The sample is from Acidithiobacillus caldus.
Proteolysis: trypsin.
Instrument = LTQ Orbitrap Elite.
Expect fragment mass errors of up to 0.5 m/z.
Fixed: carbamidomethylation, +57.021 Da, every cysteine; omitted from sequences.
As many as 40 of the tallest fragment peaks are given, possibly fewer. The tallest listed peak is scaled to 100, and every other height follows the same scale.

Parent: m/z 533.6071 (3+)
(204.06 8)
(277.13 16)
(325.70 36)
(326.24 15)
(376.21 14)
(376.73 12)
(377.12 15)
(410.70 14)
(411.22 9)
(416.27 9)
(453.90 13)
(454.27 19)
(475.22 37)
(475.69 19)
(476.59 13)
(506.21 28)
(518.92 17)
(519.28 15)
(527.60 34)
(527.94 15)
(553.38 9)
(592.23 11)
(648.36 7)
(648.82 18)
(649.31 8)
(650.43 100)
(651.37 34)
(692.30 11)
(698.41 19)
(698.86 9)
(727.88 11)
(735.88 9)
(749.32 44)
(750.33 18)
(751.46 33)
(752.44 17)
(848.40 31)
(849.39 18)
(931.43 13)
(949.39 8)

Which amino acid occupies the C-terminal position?
Residue: lysine (K).

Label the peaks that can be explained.
m/z 204.06: y2 +GK
m/z 416.27: y4 +LV
m/z 553.38: y5 +H
m/z 650.43: y6 +P
m/z 325.70: y6++
m/z 751.46: y7 +T
m/z 376.21: y7++
m/z 377.12: b3 +(pyro)-QQH
m/z 506.21: b4 +E
m/z 692.30: b5 +W
m/z 749.32: b6 +G
m/z 848.40: b7 +V
m/z 949.39: b8 +T
m/z 475.22: b8++
m/z 592.23: b10++ +PH
m/z 648.82: b11++ +L
m/z 698.41: b12++ +V
m/z 931.43: b8-H2O
m/z 454.27: y9++ or y12+++
m/z 527.60: precursor-H2O+++
m/z 651.37: y6 M+1
m/z 750.33: b6 M+1
m/z 752.44: y7 M+1
m/z 849.39: b7 M+1

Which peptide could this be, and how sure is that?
{"(pyro)-QQHEWGVTPHLVGK": 0.99}